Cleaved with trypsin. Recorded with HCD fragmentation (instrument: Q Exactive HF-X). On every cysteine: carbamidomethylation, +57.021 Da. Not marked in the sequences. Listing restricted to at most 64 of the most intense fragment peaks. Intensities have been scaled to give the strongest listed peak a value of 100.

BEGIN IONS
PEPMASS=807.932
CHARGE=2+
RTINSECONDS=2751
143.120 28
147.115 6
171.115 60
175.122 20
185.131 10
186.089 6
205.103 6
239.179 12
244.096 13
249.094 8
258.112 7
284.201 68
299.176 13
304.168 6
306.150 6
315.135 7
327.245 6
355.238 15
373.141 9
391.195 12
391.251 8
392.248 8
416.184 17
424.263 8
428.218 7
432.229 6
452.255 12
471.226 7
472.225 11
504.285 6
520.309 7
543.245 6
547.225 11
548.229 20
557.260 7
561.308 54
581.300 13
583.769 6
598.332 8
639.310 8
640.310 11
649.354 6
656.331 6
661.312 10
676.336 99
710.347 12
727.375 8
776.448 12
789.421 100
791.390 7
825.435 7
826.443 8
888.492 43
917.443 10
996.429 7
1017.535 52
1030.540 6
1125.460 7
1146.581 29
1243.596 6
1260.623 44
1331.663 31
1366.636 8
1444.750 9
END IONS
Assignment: AVLANEEVIN(+0.98)GLSER (99%)
Share of listed intensity explained: 75%
Cleavages seen: 13 of 14
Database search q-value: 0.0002
Species: Brochothrix thermosphacta
Precursor neutral mass: 1613.849 Da
Order taken from the database: A1-V2
Marked peaks:
  175.12 y1
  304.17 y2
  391.20 y3
  504.29 y4
  561.31 y5
  676.34 y6
  789.42 y7
  888.49 y8
  1017.54 y9
  1146.58 y10
  1260.62 y11
  1331.66 y12
  1444.75 y13
  171.12 b2
  284.20 b3
  355.24 b4
  598.33 b6
  727.38 b7
  826.44 b8
  1243.60 y11-NH3
  452.26 b5-NH3
  581.30 b6-NH3
  710.35 b7-NH3
  143.12 a2
  327.25 a4
  185.13 int(LA)
  186.09 int(AN)
  244.10 int(NE)
  299.18 int(LAN)
  315.14 int(ANE)
  373.14 int(NEE)
  428.22 int(LANE)